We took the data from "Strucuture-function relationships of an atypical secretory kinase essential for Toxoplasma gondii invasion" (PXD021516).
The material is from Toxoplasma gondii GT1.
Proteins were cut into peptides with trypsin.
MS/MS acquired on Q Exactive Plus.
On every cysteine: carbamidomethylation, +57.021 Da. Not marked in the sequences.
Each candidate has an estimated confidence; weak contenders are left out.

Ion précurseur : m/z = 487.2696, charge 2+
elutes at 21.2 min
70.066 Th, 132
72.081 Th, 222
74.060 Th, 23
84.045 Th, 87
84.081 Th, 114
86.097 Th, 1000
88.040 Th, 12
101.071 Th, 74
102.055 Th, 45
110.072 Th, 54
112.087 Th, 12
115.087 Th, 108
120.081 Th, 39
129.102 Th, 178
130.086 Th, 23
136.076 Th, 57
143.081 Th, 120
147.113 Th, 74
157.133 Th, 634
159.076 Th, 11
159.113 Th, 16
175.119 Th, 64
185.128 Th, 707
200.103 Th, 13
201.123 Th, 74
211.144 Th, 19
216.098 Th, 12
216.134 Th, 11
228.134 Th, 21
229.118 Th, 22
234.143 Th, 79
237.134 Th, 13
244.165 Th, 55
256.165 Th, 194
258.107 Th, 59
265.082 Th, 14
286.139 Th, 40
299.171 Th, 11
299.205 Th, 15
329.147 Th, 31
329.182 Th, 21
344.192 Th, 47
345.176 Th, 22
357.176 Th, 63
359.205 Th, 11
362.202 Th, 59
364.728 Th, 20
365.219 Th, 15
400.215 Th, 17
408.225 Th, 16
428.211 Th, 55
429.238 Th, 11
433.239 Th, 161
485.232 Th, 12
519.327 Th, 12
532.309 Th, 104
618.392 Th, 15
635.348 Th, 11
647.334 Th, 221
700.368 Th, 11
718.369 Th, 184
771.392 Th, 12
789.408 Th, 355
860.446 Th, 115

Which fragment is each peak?
147.113 y1 | 234.143 y2 | 362.202 y3 | 433.239 y4 | 532.309 y5 | 647.334 y6 | 718.369 y7 | 789.408 y8 | 860.446 y9 | 185.128 b2 | 256.165 b3 | 129.102 y1-H2O | 130.086 y1-NH3 | 216.134 y2-H2O | 344.192 y3-H2O | 345.176 y3-NH3 | 700.368 y7-H2O | 771.392 y8-H2O | 157.133 a2 | 115.087 int. AA-CO | 143.081 int. AA | 200.103 int. AQ | 216.098 int. QS | 258.107 int. AAD | 286.139 int. ADV | 299.171 int. VAQ | 329.147 int. AAAD | 357.176 int. AADV | 72.081 imm(V) | 84.045 imm(Q-NH3) | 84.081 imm(K-NH3) | 86.097 imm(L/I) | 88.040 imm(D) | 101.071 imm(Q)

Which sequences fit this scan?
LAAADVAQSK (99%)

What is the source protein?
Importin-beta N-terminal domain-containing protein (TGGT1_253730, S7VVD4), residues 997 to 1006.

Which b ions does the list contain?
b2 and b3.